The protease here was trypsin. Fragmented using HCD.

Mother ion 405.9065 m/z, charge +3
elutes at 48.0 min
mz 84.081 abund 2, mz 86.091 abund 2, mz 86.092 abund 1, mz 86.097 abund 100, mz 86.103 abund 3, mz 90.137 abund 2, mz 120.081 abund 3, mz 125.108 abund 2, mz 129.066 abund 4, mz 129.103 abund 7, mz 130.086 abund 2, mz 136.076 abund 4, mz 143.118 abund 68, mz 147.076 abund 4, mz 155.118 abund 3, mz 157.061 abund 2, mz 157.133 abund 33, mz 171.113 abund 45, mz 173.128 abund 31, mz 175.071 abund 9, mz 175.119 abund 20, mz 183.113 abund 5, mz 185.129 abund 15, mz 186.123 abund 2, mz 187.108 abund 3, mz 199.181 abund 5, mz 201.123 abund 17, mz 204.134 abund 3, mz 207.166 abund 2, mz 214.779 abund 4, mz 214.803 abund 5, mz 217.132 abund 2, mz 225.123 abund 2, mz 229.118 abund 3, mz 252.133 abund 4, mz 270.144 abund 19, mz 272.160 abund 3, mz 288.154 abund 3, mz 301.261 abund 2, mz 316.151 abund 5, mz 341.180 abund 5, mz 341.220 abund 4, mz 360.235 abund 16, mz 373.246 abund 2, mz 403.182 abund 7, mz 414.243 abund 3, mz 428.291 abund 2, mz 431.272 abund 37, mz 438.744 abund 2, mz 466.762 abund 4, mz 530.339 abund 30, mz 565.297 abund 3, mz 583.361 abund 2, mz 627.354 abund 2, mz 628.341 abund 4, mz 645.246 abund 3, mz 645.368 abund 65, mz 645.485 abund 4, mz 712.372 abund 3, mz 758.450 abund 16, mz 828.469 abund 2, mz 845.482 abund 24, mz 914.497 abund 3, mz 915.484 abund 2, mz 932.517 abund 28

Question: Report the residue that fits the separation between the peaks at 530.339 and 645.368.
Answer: For a gap of 115.029, the match is aspartate (D), with residue mass 115.027.

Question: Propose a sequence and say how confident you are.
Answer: VALSSLDVAGKR - confident

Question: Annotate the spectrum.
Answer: [(175.12, "y1"), (360.24, "y3"), (431.27, "y4"), (530.34, "y5"), (645.37, "y6"), (758.45, "y7"), (845.48, "y8"), (932.52, "y9"), (466.76, "y9^2"), (171.11, "b2"), (414.24, "y4-17"), (627.35, "y6-18"), (628.34, "y6-17"), (914.50, "y9-18"), (915.48, "y9-17"), (143.12, "a2"), (129.07, "int. AG"), (147.08, "int. SS-28"), (157.06, "int. SS-18"), (157.13, "int. AL-28"), (173.13, "int. LS-28"), (175.07, "int. SS"), (183.11, "int. LS-18"), (185.13, "int. AL"), (186.12, "int. GK"), (201.12, "int. LS"), (229.12, "int. LD"), (270.14, "int. LSS-18"), (272.16, "int. ALS"), (288.15, "int. LSS"), (316.15, "int. SLD"), (403.18, "int. SSLD"), (84.08, "imm(K-17)"), (86.10, "imm(L/I)")]

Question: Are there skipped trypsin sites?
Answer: Total missed: 1 (after K11).